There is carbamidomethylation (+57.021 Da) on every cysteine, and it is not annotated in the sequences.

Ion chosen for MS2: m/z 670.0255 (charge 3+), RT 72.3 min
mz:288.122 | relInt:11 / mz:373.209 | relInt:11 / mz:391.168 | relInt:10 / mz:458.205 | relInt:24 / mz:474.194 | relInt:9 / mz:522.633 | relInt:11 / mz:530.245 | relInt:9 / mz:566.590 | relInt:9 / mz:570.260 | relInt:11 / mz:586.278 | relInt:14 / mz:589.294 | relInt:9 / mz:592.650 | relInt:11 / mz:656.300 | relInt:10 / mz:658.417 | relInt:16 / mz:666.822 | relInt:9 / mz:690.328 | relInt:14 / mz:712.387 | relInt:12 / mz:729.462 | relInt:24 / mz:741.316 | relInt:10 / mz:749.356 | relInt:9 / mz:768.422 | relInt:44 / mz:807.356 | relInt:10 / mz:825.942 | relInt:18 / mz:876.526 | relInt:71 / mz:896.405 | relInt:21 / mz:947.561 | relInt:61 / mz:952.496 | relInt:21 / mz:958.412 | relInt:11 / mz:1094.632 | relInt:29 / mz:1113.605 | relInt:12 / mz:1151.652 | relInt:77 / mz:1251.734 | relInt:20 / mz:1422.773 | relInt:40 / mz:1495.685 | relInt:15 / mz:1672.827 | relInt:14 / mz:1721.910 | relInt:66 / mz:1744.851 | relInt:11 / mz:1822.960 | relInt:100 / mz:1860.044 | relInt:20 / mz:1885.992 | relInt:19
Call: NATADIGDVGFAFANVAVKK 99%
Share of listed intensity explained: 63%
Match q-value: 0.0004
Residues the ladder does not order: N1-A2, G7-V9, N15-K20
Fragment ions: 586.28 -> b6, 658.42 -> y6, 729.46 -> y7, 768.42 -> y15²⁺, 825.94 -> y16²⁺, 876.53 -> y8, 896.41 -> b10-H2O, 947.56 -> y9, 1094.63 -> y10, 1151.65 -> y11, 1422.77 -> y14, 1721.91 -> y17, 1822.96 -> y18

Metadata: The peptides result from digestion with trypsin. Instrument = timsTOF Pro.